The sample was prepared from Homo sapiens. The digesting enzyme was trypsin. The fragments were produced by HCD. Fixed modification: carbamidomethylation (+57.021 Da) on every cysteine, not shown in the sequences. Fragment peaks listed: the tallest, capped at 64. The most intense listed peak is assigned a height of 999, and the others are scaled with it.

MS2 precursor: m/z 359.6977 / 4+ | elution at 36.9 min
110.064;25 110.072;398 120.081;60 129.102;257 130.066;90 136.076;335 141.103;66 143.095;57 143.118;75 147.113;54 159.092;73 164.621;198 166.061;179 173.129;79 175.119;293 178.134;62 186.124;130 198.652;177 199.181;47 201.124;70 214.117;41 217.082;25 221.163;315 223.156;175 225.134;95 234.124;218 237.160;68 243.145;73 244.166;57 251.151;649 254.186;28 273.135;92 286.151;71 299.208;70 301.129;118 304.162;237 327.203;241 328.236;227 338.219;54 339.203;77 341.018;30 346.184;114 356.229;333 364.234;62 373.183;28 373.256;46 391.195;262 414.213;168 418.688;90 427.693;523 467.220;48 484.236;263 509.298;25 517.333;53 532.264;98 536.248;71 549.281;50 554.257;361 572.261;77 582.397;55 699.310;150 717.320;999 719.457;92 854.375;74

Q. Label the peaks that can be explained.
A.
y1 175.119
y2 304.162
y3 391.195
y4 554.257
y5 717.320
y6 854.375
y6^2+ 427.693
y7^2+ 484.236
b2 186.124
b3 243.145
b4 356.229
b6 582.397
b7 719.457
y2-H2O 286.151
y3-H2O 373.183
y4-H2O 536.248
y5-H2O 699.310
y6-H2O^2+ 418.688
y8-NH3^2+ 532.264
b3-H2O 225.134
b4-H2O 338.219
b4-NH3 339.203
a4 328.236
internal-SE 217.082
internal-LH-CO 223.156
internal-LH 251.151
internal-HY-CO 273.135
internal-KGL 299.208
internal-HY 301.129
internal-ILH 364.234
internal-LHY 414.213
Imm-H 110.072
Imm-Y 136.076

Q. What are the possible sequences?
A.
1. GKGLILHYYSER | 99%

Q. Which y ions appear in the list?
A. y1, y2, y3, y4, y5, y6 and y7.

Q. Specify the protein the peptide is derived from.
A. Guanylate cyclase soluble subunit beta-1 (GUCY1B1, Q02153), residues 128 to 139.